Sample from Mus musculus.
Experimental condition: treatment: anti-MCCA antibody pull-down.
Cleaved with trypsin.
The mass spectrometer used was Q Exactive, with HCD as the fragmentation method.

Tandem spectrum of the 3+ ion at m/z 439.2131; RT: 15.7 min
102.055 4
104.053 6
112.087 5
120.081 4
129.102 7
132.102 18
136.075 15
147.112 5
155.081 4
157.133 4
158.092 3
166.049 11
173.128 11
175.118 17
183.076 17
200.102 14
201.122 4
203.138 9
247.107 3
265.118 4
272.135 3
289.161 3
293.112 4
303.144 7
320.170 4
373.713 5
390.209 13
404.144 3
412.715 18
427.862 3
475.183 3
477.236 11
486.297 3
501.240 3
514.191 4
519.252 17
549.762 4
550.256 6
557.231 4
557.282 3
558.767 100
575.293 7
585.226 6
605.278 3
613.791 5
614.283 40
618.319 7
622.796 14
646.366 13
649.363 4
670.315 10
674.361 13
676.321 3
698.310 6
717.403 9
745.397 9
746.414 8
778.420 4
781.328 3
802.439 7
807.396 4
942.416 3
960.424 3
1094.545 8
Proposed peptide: AQYEALVETNR with a sodium ion in place of a proton (+21.982 Da); the site is not settled, probability 0.90
Observed mass: 1314.617 Da
Peak assignments: 175.118 (y1), 289.161 (y2), 390.209 (y3), 519.252 (y4), 618.319 (y5), 802.439 (y7), 477.236 (y8++), 558.767 (y9++), 622.796 (y10++), 200.102 (b2), 514.191 (b4), 585.226 (b5), 698.310 (b6), 158.092 (y1-NH3), 272.135 (y2-NH3), 501.240 (y4-H2O), 549.762 (y9-H2O++), 550.256 (y9-NH3++), 613.791 (y10-H2O++), 614.283 (y10-NH3++), 183.076 (b2-NH3), 557.231 (a5), 670.315 (a6), 102.055 (immonium E), 112.087 (immonium R-NH3), 136.075 (immonium Y)